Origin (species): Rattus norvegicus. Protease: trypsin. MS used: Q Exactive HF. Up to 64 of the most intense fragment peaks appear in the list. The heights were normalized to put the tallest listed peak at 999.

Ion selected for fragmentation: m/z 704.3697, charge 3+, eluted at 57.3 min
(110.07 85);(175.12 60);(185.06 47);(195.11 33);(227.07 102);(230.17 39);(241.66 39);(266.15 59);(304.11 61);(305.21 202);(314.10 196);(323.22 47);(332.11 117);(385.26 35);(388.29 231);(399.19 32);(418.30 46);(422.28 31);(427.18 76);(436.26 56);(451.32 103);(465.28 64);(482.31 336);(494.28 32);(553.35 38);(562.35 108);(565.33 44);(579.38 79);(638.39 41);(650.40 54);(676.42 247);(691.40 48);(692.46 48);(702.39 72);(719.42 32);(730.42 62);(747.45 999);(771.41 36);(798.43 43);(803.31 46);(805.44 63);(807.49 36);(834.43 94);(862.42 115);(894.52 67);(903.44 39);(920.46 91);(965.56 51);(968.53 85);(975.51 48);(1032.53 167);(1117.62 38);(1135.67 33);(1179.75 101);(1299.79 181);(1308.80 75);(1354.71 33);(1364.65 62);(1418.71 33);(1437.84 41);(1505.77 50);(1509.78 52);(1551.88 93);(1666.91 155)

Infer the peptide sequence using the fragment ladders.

Neutral mass 2110.087 Da (precursor m/z 704.3697, 3+).

Starting from water plus a proton (19.018), the y series reads from the C-terminus:
y1 175.12: +156.10 = R
y3 385.26: +210.14 = tentatively L/I + P, order unknown
y4 482.31: +97.05 = P
y5 553.35: +71.04 = A
y6 650.40: +97.05 = P
y7 747.45: +97.05 = P
y8 1179.75: +432.30 = K(+304.21)
y9 1308.80: +129.05 = E
y10 1437.84: +129.04 = E
y11 1551.88: +114.04 = N
y12 1666.91: +115.03 = D
Spacing between the final y ion and MH+: 444.18 = a gap (residues unknown)

b ions read from the N-terminal end; the starting point is a proton (1.007):
b 332.11: +331.10 = a gap (residues unknown)
b 803.31: +471.20 = a gap (residues unknown)
b 1364.65: +561.34 = tentatively E + K(+304.21), order unknown

From b 332.11, y 1666.91 and the neutral mass: 113.08 = L/I

From these steps alone: (331.10 Da)LDNEEK(tmtpro)PPAP(210.14 Da)R. Any L could be I.

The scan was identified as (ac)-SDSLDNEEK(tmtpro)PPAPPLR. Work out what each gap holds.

(ac)-SDS weighs 331.102, for the gap of 331.10.
PL weighs 210.137, for the gap of 210.14.
Whole peptide: calculated 2110.087 Da, measured 2110.087.

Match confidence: confident
Peaks accounted for: y7 at 747.45, y4 at 482.31, tag ion at 305.21, b3-H2O at 314.10, y12 at 1666.91, b3 at 332.11, EK(tmtpro) internal at 562.35, b2-H2O at 227.07, y8 at 1179.75, y11 at 1551.88, b4-H2O at 427.18, y9 at 1308.80, y4-NH3 at 465.28, NEEK(tmtpro) internal at 805.44, y7-NH3 at 730.42, b9 at 1364.65, a3 at 304.11, y1 at 175.12, PPA internal at 266.15, y6 at 650.40, EEK(tmtpro) internal at 691.40, b7 at 803.31, y10 at 1437.84, y4++ at 241.66, y5 at 553.35, y3 at 385.26, PP internal at 195.11, y10++ at 719.42
Probable co-eluting peptide: (tmtpro)-IM(ox)HC(cam)LGLASDIQK(tmtpro), 3+, precursor 704.06. Ions: y1 at 451.32, b2 at 565.33, y2 at 579.38, y3 at 692.46, b3 at 702.39, y4 at 807.49, b4 at 862.42, y5 at 894.52, y6 at 965.56, b5 at 975.51, b6 at 1032.53, y8 at 1135.67, b10 at 1418.71